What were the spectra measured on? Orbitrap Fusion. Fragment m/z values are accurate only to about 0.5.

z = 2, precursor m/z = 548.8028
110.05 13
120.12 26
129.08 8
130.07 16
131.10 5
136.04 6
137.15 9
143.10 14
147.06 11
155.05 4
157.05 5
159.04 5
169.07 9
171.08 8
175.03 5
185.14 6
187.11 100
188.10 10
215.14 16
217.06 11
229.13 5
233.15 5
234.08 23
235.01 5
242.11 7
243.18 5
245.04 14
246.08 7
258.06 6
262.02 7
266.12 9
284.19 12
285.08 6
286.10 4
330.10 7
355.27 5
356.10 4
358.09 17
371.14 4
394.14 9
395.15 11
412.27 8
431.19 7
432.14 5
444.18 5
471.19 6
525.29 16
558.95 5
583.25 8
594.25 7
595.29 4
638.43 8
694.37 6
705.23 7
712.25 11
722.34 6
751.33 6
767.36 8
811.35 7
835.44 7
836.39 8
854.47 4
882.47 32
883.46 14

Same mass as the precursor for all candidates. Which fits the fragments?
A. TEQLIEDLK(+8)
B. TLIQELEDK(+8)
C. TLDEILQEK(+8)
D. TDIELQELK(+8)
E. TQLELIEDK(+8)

C
A count of matched b and y ions gives 1 for A, 3 for B, 9 for C, 6 for D and 1 for E.

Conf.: 0.99
Labelled peaks:
y1-H2O: 137.15
y1: 155.05
a2: 187.11
b2: 215.14
y2-H2O: 266.12
y2: 284.19
b3: 330.10
y3-H2O: 394.14
y3-NH3: 395.15
y3: 412.27
a4: 431.19
y4: 525.29
y5: 638.43
y6: 767.36
y7: 882.47
y7 iso1: 883.46